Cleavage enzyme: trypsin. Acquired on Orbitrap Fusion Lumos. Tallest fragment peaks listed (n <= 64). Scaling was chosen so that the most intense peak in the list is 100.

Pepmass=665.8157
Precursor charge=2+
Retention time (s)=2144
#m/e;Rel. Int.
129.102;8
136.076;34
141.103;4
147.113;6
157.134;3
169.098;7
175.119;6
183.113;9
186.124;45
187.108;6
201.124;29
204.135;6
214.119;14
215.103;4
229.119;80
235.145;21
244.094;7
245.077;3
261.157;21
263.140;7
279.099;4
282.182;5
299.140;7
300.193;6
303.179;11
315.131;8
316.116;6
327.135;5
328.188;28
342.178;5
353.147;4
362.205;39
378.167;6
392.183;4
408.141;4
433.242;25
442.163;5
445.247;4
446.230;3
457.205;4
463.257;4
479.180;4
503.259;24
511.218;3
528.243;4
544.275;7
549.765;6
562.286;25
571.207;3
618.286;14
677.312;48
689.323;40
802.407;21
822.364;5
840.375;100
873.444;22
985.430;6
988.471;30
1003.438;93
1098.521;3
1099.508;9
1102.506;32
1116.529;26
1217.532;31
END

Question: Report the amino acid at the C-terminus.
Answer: Residue: lysine (K).

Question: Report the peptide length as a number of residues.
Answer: Its length is 12 residues.

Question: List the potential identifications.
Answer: IN[Deamidated]VYYN[Deamidated]EATGGK - 99%

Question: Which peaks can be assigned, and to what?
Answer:
129.102 → y1-H2O+
136.076 → immonium Y
147.113 → y1+
186.124 → y2-H2O+
187.108 → y2-NH3+
201.124 → a2+
204.135 → y2+
215.103 → internal-N[Deamidated]V
229.119 → b2+
235.145 → internal-VY-CO
245.077 → internal-N[Deamidated]E
261.157 → y3+
263.140 → internal-VY
279.099 → internal-YN[Deamidated]
299.140 → internal-YY-CO
300.193 → a3+
316.116 → internal-N[Deamidated]EA
327.135 → internal-YY
328.188 → b3+
362.205 → y4+
378.167 → internal-N[Deamidated]VY
408.141 → internal-YN[Deamidated]E
433.242 → y5+
442.163 → internal-YYN[Deamidated]
479.180 → internal-YN[Deamidated]EA
544.275 → y6-H2O+
562.286 → y6+
571.207 → internal-YYN[Deamidated]E
677.312 → y7+
822.364 → y8-H2O+
840.375 → y8+
985.430 → y9-H2O+
1003.438 → y9+
1102.506 → y10+
1217.532 → y11+

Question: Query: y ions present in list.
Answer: y1, y2, y3, y4, y5, y6, y7, y8, y9, y10 and y11.